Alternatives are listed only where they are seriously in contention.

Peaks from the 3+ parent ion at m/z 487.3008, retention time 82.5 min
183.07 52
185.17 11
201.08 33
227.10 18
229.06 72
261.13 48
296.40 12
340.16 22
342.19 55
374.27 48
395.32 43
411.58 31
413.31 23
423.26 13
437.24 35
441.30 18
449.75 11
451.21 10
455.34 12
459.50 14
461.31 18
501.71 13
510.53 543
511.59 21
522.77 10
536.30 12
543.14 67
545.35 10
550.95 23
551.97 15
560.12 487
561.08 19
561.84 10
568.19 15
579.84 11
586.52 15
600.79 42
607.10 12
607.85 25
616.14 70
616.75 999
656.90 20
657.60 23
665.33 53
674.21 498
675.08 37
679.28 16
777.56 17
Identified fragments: y2 +LE at 261.13, y9^2+ at 510.53, y10^2+ +V at 560.12, y11^2+ +L at 616.75, y12^2+ +D at 674.21, b2 +LD at 229.06, a2 at 201.08, a4 at 413.31
Best hit: LDLVGGKLKKFLE (very strong, 99%)
Modified residues: none | Formula: C69H118N16O18 | Monoisotopic mass: 1458.8810 Da | Intensity explained: 73% | Bond coverage: 5 of 12 | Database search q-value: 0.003 | Neutral mass: 1458.881 Da | Residues whose order the peaks leave open: G5-F11, L12-E13

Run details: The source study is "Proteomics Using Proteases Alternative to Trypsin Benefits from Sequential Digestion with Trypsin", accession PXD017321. The sample comes from Schizosaccharomyces pombe OY26. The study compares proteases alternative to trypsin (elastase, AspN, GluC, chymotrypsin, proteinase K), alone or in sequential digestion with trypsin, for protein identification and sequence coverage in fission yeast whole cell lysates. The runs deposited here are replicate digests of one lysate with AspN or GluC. The sample: strain: oy26; material: whole cell lysate; extract: in-gel digest with GluC. Cleavage enzyme: Glu-C. Fragmentation by CID; spectra measured on LTQ Orbitrap Elite. Low-resolution MS/MS; allow 0.5 m/z on fragment masses.